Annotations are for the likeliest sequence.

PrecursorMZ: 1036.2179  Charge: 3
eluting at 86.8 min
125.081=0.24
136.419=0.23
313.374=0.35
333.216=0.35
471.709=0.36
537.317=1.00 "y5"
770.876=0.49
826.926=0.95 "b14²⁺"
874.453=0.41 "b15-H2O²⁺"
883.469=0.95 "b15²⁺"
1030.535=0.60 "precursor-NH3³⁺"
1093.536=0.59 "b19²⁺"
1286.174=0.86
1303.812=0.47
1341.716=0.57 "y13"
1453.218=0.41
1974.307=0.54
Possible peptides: {"VYEGERPLTKDNHLLGTFDLTGIPPAPR": "60%"}
Measured neutral mass: 3105.632 Da

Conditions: Sample from Homo sapiens. Experimental condition: strain: HepG2; material: cell lysate; extract: RNA pulldown, in-gel tryptic digest. The protease here was trypsin. MS2 spectra: HCD, acquired on Orbitrap Fusion.